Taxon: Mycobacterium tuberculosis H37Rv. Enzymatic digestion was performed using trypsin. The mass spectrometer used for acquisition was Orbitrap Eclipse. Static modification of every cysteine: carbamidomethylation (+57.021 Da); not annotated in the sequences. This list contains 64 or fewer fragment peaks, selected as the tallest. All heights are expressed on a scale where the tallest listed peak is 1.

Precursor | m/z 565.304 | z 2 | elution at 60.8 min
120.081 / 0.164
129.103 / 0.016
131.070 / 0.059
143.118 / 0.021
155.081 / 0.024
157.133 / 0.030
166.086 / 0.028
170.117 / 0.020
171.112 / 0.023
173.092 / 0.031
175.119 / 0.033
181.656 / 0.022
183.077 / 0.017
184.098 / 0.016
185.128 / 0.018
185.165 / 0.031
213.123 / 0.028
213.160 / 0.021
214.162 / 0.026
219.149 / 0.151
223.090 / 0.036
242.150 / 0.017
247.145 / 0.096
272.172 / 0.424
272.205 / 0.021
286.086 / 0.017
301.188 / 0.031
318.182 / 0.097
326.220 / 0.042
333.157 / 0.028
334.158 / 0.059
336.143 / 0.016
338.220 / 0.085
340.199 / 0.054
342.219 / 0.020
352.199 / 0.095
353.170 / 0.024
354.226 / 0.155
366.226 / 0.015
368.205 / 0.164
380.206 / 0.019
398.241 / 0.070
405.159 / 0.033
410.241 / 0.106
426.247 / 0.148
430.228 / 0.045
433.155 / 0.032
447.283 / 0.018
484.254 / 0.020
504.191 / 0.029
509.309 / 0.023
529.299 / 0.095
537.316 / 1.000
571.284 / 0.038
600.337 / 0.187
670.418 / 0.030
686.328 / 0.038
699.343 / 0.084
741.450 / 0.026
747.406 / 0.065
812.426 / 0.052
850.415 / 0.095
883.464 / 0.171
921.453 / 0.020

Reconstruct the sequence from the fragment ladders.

The precursor has m/z 565.304 and charge 2+, which gives a neutral mass of 1128.593 Da.

Stepping through the y ions from the C-terminus, beginning from water plus a proton (19.018):
y1 175.119: +156.101 = R
y2 272.172: +97.053 = P
y4 484.254: +212.082 = possibly D + P (order not shown)
y5 571.284: +87.030 = S
y6 699.343: +128.059 = Q
y7 812.426: +113.083 = L/I
y8 883.464: +71.038 = A
Intact peptide (MH+) less the final y ion: 246.14 = possibly F + V (order not shown)

b series, read from the N-terminus, starting from a proton (1.007):
b2 247.145: +246.138 = possibly F + V (order not shown)
b3 318.182: +71.037 = A

What the steps support is [246.138]ALQS[212.082]PR; they leave the rest open. Leu and Ile weigh the same, so both are written L.

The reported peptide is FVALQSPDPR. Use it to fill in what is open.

FV accounts for the 246.138 gap (calc. 246.137).
PD accounts for the 212.082 gap (calc. 212.080).
Calculated mass 1128.593 Da; observed 1128.593 Da.

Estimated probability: 99%
Annotation:
mz,ion
272.17,y2
883.46,y8
120.08,immonium F
219.15,a2
318.18,b3
247.15,b2
699.34,y6
812.43,y7
571.28,y5
175.12,y1
484.25,y4